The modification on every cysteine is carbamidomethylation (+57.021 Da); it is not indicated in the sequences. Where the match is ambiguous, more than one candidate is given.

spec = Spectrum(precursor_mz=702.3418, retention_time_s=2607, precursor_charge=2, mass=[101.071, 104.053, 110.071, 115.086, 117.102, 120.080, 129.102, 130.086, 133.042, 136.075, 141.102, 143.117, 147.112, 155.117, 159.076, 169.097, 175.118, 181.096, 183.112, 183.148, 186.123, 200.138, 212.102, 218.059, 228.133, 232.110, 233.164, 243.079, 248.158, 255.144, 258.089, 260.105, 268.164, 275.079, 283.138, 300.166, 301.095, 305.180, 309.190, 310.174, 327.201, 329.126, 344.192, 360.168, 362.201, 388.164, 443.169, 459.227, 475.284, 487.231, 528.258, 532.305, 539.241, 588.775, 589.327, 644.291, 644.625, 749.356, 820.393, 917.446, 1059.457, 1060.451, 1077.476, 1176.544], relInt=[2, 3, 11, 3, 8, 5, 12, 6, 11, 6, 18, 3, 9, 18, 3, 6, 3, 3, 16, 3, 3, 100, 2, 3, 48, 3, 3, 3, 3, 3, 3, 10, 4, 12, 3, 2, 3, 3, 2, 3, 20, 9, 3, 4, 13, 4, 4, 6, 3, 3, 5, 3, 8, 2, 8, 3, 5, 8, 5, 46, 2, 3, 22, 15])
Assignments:
129.102: y1-H2O
130.086: y1-NH3
133.042: imm C(cam)
141.102: internal PA-CO
147.112: y1
159.076: internal GT
169.097: internal PA
200.138: a2
218.059: internal CG
228.133: b2
232.110: internal VC-CO
248.158: y2
258.089: internal CP
260.105: internal VC
275.079: internal CGG
305.180: y3
309.190: b3-H2O
310.174: b3-NH3
327.201: b3
329.126: internal CPA
344.192: y4-H2O
362.201: y4
388.164: internal CGGI
443.169: internal PACGG
459.227: y10^2
475.284: y5
487.231: b4
532.305: y6
539.241: y11^2
588.775: y12^2
589.327: y7
749.356: y8
820.393: y9
917.446: y10
1059.457: y11-H2O
1060.451: y11-NH3
1077.476: y11
1176.544: y12
Peptide: NIVCPACGGIGGTK
Match probability: 0.99
Calculated monoisotopic mass: 1402.6697 Da; Error: -0.5 ppm; Explained intensity: 78%; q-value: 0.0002; Protein: BMA-DNJ-12 (bma-dnj-12, A0A0K0JCH0); Residues: 133-146; Taxon: Brugia malayi; Neutral mass: 1402.669 Da; Order taken from the database: N1-I2

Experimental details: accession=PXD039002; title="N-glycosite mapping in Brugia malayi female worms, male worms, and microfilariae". This one is from Brugia malayi. Recorded for this sample: material: microfilariae; time: microfilariae; treatment: PNGase F deglycosylation in 18O water; extract: total tryptic peptides (no enrichment). The digest was prepared with trypsin. Setup: Q Exactive, HCD.